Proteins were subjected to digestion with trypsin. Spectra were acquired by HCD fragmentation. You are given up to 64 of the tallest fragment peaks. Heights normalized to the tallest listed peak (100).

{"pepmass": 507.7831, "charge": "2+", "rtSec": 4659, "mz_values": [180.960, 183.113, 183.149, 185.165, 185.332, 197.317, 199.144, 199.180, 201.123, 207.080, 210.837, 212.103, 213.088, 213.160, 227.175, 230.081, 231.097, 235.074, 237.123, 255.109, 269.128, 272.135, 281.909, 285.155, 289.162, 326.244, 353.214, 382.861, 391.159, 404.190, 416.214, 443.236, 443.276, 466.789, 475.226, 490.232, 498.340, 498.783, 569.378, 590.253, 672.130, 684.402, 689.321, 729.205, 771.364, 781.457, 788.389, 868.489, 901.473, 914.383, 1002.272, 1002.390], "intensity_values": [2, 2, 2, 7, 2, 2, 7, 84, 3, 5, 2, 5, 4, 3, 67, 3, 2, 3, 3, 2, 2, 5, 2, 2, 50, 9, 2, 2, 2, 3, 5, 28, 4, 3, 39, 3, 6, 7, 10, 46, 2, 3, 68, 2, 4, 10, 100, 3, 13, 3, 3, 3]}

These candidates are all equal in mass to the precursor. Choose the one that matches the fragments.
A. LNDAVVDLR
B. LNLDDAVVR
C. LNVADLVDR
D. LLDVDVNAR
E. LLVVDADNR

Which one? E, LLVVDADNR. Series b and y, matched ions: 1 for A, 1 for B, 1 for C, 3 for D and 9 for E.

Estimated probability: 0.99
Labelled peaks:
  185.17 internal-LV-CO
  199.14 internal-VV
  199.18 a2
  213.16 internal-LV
  227.18 b2
  272.14 y2-NH3
  289.16 y2
  326.24 b3
  404.19 y3
  475.23 y4
  498.78 prec-H2O 2+
  590.25 y5
  689.32 y6
  771.36 y7-NH3
  788.39 y7
  901.47 y8
Looks chimeric with: M[+15.9949]SPDAPIIR [z=2] - b2 235.07, y4 498.34, y5 569.38, y6 684.40, y7 781.46, y8 868.49